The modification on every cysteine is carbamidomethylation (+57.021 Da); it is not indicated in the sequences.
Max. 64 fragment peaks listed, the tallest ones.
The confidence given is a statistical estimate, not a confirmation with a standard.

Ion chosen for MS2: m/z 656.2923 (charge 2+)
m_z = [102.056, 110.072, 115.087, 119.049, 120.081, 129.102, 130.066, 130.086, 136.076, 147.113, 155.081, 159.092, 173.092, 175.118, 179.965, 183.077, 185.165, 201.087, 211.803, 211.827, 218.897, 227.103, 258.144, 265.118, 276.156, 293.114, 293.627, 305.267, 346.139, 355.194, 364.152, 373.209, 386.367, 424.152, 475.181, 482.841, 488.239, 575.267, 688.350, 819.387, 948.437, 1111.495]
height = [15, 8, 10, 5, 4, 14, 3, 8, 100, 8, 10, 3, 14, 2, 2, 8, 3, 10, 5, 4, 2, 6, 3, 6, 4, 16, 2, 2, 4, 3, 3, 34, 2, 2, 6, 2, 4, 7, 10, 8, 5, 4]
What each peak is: y1 +K 147.113, y2 +E 276.156, y3 +P 373.209, y4 +D 488.239, y5 +S 575.267, y6 +L 688.350, y7 +M 819.387, y8 +E 948.437, y9 +Y 1111.495, b2 +EA 201.087, b3 +Y 364.152, y1-18 129.102, y1-17 130.086, y2-18 258.144, y3-18 355.194, b2-18 183.077, b3-18 346.139, b4-18 475.181, a1 102.056, a2 173.092, PE internal 227.103, YE-28 internal 265.118, YE internal 293.114, YEM internal 424.152, imm(Y) 136.076
What it could be:
* EAYEMLSDPEK - almost certain
Modifications: none | Chemical formula: C56H86N12O22S | Calculated mass: 1310.5700 Da | Bond coverage: 9 of 10 | From protein: Chaperone protein DnaJ (dnaJ, Q0K758) | Protein positions: 55-65 | Organism: Cupriavidus necator | Stretches of unproven order: E1-A2

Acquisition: This sample is of Cupriavidus necator H16 origin. The sample: strain: Re2058/pCB113 (derived from H16); material: promoter pull-down eluate from crude protein extract; medium: mineral salts medium with canola oil and urea; treatment: promoter DNA pull-down. The digest was prepared with trypsin. Spectrometer: Q Exactive HF. The peak lists were processed by MaxQuant, which moves fragments of known charge to their 1+ m/z.